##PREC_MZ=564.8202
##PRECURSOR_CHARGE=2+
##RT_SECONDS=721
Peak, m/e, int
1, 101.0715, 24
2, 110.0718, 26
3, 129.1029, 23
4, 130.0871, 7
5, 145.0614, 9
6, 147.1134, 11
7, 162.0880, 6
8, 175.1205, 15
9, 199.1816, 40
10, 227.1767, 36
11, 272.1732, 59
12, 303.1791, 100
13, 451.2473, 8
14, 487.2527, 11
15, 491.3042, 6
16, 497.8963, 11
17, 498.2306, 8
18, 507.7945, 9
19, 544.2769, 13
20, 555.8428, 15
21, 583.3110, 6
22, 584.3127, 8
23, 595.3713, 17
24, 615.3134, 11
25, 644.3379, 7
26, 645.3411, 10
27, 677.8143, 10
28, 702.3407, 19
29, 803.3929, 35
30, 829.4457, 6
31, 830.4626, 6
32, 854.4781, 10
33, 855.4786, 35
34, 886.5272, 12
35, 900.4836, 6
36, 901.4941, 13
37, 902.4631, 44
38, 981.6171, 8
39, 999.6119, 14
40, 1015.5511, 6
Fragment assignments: {"y1+ +K": 147.1134, "y5+": 487.2527, "y6+ +G": 544.2769, "y7+ +A": 615.3134, "y8+ +S": 702.3407, "y9+ +T": 803.3929, "y10+ +V": 902.4631, "y11+ +L": 1015.5511, "b2+ +IL": 227.1767, "y1-H2O+": 129.1029, "y1-NH3+": 130.0871, "a2+": 199.1816}
Suggested sequence: ILVTSAGPGEGK, near certain, 99%
Mods: none; Molecular formula: C49H85N13O17; Monoisotopic mass: 1127.6186 Da; Share of listed intensity explained: 36%; Bond coverage: 8 of 11; Protein match: non-specific protein-tyrosine kinase (DEACI_2068, A0A8S0X7B2); Protein positions: 39-50

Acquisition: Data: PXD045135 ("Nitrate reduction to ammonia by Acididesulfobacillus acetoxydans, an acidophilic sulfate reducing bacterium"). Source species: Acididesulfobacillus acetoxydans. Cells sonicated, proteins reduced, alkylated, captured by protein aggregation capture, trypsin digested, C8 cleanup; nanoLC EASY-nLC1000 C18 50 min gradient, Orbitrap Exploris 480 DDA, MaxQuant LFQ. Sample conditions: strain: DSM 29876; material: cells; medium: anoxic basal medium with glycerol and yeast extract; time: mid-exponential phase; treatment: nitrate as electron acceptor (20 mM nitrate). Digestion protease: trypsin. Spectra were recorded on Orbitrap Exploris 480 using HCD fragmentation.